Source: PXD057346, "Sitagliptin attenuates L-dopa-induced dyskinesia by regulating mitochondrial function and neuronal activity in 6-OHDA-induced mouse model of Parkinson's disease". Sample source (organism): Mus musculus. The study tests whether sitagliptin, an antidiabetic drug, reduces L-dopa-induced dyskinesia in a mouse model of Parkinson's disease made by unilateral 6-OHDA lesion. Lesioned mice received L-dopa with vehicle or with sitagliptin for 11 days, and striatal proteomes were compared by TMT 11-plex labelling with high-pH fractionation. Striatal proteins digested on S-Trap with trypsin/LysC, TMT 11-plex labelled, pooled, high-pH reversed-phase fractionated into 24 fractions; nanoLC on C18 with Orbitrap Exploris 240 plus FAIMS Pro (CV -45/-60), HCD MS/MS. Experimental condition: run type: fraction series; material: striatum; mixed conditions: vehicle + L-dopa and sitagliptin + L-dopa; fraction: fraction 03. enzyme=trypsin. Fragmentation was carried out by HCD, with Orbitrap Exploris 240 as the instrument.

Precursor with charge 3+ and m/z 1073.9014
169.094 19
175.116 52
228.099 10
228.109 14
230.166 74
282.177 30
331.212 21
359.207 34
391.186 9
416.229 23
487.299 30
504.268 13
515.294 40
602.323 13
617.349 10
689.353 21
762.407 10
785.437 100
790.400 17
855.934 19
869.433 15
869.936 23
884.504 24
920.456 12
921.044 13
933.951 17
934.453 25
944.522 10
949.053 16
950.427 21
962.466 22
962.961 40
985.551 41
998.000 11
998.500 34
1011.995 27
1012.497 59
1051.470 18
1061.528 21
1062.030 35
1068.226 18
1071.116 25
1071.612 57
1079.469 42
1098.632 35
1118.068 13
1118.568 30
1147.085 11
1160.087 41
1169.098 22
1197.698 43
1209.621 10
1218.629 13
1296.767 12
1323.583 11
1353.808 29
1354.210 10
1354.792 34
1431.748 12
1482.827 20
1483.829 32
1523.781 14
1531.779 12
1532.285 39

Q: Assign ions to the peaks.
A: int. PA (169.094); y1 (175.116); tag ion (230.166); int. PAI (282.177); a1 (331.212); b1 (359.207); y3 (391.186); b2 (416.229); a3 (487.299); y4 (504.268); b3 (515.294); b4 (602.323); y5 (617.349); b5 (689.353); a6 (762.407); y7 (785.437); b6 (790.400); b12++ (869.433); b12++ iso1 (869.936); y8 (884.504); b13++ (933.951); b13++ iso1 (934.453); y16++ (949.053); b7 (950.427); b14++ (962.466); b14++ iso1 (962.961); y9 (985.551); b15++ (1011.995); b15++ iso1 (1012.497); a8 (1051.470); b16++ (1061.528); b16++ iso1 (1062.030); prec-NH3+++ (1068.226); y18++ (1071.116); y18++ iso1 (1071.612); b8 (1079.469); y10 (1098.632); b17++ (1118.068); b17++ iso1 (1118.568); b18-NH3++ (1160.087); y11 (1197.698); b19-NH3++ (1209.621); y12 (1296.767); b10 (1323.583); y14 (1482.827); y14 iso1 (1483.829)

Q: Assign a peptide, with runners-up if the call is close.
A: (tmt)-EGVSSTC(cam)EPFGK(tmt)EGVVITVPAIISER [firm, 99%]

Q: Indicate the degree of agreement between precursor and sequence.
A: Calculated m/z 1073.9160 implies an error of -13.6 ppm.

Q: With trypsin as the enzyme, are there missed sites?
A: Uncut after K12; total 1.

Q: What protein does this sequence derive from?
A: Synaptosomal-associated protein 47 (Snap47, Q8R570), residues 194 to 219.

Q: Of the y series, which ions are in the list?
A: y1, y3, y4, y5, y7, y8, y9, y10, y11, y12, y14, y16 and y18.